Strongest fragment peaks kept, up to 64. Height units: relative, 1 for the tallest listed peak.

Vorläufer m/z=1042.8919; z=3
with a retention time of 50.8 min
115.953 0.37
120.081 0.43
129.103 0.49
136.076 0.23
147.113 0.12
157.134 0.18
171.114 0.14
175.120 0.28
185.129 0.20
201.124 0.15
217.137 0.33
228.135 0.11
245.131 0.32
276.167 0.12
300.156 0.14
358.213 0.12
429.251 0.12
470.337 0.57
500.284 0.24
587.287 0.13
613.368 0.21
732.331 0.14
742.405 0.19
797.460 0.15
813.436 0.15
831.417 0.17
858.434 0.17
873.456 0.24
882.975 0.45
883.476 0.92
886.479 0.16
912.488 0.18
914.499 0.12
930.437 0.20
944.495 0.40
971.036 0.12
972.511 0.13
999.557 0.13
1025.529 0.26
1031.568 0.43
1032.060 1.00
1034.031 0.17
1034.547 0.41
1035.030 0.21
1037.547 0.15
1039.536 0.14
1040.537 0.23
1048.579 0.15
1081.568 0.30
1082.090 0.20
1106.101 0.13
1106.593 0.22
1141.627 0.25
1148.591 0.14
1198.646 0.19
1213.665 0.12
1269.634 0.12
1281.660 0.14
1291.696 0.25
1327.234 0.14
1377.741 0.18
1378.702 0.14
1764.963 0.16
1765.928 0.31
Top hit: LAFENGYAVVPSIPGSLEQIQDSIAHITR picked at isotope +1, probability 70% / LAFEN[+0.9840]GYAVVPSIPGSLEQIQDSIAHITR, probability 10% / MLETAGEIADGVLINASNPKDFEAAVPLIK, probability 5% / something else, probability 15%
Measured neutral mass: 3125.654 Da (M+1 peak)
Assigned peaks for the leading candidate: 120.08: imm(F), 136.08: imm(Y), 157.13: a2, 175.12: y1, 185.13: b2, 276.17: y2, 797.46: y7, 882.98: y16++, 883.48: y16++ 13C, 912.49: y8, 1031.57: y19++, 1040.54: y9

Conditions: Organisms in this study: Nitratidesulfovibrio vulgaris str. Hildenborough and Methanococcus maripaludis S2. Conditions of this sample: material: whole cells; medium: CCMA medium, anaerobic, 37 °C; time: stationary phase. Digestion of the proteins employed trypsin. The spectra come from Orbitrap Exploris 480, and fragmentation was by HCD.